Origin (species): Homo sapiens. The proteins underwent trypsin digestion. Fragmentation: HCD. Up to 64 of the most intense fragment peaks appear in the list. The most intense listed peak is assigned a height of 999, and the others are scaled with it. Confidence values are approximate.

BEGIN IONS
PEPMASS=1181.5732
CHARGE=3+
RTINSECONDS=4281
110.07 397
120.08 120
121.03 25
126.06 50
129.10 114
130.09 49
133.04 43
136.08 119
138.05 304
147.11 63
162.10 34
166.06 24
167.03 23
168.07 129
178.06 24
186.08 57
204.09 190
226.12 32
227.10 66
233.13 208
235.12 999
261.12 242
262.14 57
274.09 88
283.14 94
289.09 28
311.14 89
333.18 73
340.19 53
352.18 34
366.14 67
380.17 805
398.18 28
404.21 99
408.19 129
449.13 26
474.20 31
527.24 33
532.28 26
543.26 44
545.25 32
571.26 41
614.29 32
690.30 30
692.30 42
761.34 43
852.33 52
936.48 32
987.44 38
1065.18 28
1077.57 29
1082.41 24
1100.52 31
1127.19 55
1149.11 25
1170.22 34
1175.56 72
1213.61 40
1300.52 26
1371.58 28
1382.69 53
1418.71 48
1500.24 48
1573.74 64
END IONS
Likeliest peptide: HPYFYAPELLFFAKRYKAAFTEC(+57.02)C(+57.02)QAADK
Certainty: firm
Calculated monoisotopic mass: 3541.6951 Da; Error: +0.7 ppm; Backbone bonds with an ion: 14 of 28; Protein: Albumin (ALB, P02768); Taxon: Homo sapiens
Ions assigned:
* 110.07 = immonium H
* 120.08 = immonium F
* 129.10 = y1-H2O
* 130.09 = y1-NH3
* 133.04 = immonium C(cam)
* 136.08 = immonium Y
* 147.11 = y1
* 227.10 = PE internal
* 233.13 = PY-CO internal
* 235.12 = b2
* 261.12 = PY internal
* 262.14 = y2
* 283.14 = YF-CO internal
* 289.09 = C(+57.02)Q internal
* 311.14 = YF internal
* 333.18 = y3
* 340.19 = PEL internal
* 380.17 = b3-H2O
* 398.18 = b3
* 404.21 = y4
* 408.19 = PYF internal
* 449.13 = C(+57.02)C(+57.02)Q internal
* 474.20 = YFY internal
* 527.24 = b4-H2O
* 532.28 = y5
* 545.25 = b4
* 571.26 = PYFY internal
* 690.30 = b5-H2O
* 692.30 = y6
* 761.34 = b6-H2O
* 852.33 = y7
* 987.44 = b8-H2O
* 1077.57 = b17-H2O++
* 1082.41 = y9
* 1100.52 = b9-H2O
* 1149.11 = b19-NH3++
* 1175.56 = precursor-H2O+++
* 1213.61 = b10-H2O
* 1300.52 = y11
* 1371.58 = y12
* 1382.69 = y23++